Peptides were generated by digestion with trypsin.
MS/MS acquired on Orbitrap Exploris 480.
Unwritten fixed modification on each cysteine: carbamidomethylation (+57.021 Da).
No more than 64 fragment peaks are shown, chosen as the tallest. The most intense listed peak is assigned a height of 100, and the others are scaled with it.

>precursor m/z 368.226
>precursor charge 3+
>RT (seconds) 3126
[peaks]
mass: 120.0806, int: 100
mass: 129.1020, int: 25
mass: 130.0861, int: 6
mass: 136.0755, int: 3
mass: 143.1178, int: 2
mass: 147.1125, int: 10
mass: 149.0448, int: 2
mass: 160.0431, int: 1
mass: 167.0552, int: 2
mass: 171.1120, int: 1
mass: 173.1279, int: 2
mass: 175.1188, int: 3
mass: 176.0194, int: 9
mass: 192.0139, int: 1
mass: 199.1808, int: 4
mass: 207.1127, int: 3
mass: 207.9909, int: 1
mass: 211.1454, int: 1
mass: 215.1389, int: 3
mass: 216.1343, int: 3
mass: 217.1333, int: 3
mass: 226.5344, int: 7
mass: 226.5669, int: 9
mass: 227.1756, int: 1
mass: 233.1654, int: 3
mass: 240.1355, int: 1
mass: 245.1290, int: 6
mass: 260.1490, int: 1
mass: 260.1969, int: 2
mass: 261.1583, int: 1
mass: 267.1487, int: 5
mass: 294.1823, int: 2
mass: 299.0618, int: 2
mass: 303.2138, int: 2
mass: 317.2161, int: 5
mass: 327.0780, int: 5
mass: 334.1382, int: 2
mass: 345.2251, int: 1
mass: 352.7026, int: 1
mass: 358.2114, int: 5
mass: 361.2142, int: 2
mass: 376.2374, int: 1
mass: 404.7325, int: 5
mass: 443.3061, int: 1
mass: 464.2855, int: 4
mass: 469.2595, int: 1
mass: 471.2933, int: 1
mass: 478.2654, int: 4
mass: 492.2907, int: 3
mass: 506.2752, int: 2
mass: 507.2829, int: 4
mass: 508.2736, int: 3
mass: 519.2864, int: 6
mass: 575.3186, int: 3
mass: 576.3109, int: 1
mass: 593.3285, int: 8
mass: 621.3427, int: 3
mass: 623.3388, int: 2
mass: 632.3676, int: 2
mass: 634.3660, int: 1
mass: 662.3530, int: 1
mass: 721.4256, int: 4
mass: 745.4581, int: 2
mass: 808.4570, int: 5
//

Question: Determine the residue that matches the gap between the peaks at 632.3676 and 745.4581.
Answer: The two peaks differ by 113.0905; this matches leucine or isoleucine (L/I), residue mass 113.0841.

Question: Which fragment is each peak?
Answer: y1+ +K = 147.1125 | y2+ +R = 303.2138 | y4+ +TD = 519.2864 | y4++ = 260.1490 | y5+ +I = 632.3676 | y6+ +L = 745.4581 | b2+ +PF = 245.1290 | b3+ +I = 358.2114 | b4+ +L = 471.2933 | y1-H2O+ = 129.1020 | y1-NH3+ = 130.0861 | a2+ = 217.1333 | IL-CO internal = 199.1808 | IT internal = 215.1389 | IL internal = 227.1756 | FI-CO internal = 233.1654 | FI internal = 261.1583 | imm F = 120.0806

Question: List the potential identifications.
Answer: PFILITDRK - almost certain

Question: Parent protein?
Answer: Chaperonin GroEL (groL, A0ABX5QTC8), residues 216 to 224.

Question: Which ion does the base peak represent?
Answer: At m/z 120.0806: imm F, corresponding to the immonium ion of phenylalanine.

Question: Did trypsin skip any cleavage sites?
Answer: 1 missed: after R8.

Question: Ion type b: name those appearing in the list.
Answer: b2, b3 and b4.